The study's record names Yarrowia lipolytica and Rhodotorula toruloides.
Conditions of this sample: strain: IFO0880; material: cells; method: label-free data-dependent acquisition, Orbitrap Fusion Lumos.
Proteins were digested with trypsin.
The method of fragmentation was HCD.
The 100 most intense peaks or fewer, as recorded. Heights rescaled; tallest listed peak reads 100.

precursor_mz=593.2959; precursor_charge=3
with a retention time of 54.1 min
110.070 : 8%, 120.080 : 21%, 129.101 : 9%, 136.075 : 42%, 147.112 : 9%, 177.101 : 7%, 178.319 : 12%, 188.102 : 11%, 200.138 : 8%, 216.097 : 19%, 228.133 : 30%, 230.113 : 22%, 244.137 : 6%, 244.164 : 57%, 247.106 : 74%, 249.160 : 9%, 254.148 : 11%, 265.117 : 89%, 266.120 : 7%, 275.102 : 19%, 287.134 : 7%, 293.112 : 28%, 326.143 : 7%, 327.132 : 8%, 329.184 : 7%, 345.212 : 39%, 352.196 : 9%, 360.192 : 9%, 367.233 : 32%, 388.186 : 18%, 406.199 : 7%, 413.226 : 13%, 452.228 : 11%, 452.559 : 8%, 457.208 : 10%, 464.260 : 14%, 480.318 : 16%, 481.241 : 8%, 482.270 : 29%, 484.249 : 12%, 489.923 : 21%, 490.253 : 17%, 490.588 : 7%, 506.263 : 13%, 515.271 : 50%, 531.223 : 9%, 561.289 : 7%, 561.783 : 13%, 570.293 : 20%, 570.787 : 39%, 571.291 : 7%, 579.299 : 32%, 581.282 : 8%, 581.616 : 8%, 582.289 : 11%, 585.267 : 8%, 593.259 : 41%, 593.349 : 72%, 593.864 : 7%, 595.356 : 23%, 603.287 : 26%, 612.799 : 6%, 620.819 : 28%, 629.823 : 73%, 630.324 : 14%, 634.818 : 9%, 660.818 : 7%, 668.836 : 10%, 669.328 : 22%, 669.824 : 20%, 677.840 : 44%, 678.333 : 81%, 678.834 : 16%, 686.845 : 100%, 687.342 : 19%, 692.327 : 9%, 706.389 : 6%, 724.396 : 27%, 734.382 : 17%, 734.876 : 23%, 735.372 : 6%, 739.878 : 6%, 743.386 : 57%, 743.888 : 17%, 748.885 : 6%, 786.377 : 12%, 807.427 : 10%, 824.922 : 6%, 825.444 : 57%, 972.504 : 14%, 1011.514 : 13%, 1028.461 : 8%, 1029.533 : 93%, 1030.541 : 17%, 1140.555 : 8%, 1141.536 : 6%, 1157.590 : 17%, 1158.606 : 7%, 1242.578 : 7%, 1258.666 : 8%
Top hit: EYLNTQGFTEIHTPK (99%)
Precursor mass error: -1.3 ppm | Matched intensity: 70% | Backbone bonds with an ion: 14 of 14 | Precursor neutral mass: 1776.866 Da
Marked peaks: 110.070 is imm H, 120.080 is imm F, 129.101 is y1-H2O, 136.075 is imm Y, 147.112 is y1, 188.102 is int. NT-CO, 200.138 is int. LN-CO, 216.097 is int. NT, 228.133 is int. LN, 230.113 is int. TQ, 244.164 is y2, 265.117 is a2, 266.120 is a2+i, 275.102 is b2-H2O, 287.134 is int. TQG, 293.112 is b2, 329.184 is int. LNT, 345.212 is y3, 352.196 is int. IHT, 388.186 is b3-H2O, 406.199 is b3, 413.226 is y7²⁺, 464.260 is y4-H2O, 481.241 is int. TEIH, 482.270 is y4, 506.263 is y9-H2O²⁺, 515.271 is y9²⁺, 570.293 is y10-H2O²⁺, 570.787 is y10-NH3²⁺, 571.291 is y10-NH3²⁺+i, 579.299 is y10²⁺, 595.356 is y5, 620.819 is y11-H2O²⁺, 629.823 is y11²⁺, 630.324 is y11²⁺+i, 677.840 is y12-H2O²⁺, 678.333 is y12-NH3²⁺, 678.834 is y12-NH3²⁺+i, 686.845 is y12²⁺, 687.342 is y12²⁺+i, 706.389 is y6-H2O, 724.396 is y6, 734.382 is y13-H2O²⁺, 734.876 is y13-NH3²⁺, 735.372 is y13-NH3²⁺+i, 743.386 is y13²⁺, 743.888 is y13²⁺+i, 807.427 is y7-H2O, 824.922 is y14²⁺, 825.444 is y7, 972.504 is y8, 1011.514 is y9-H2O, 1029.533 is y9, 1030.541 is y9+i, 1140.555 is y10-NH3, 1157.590 is y10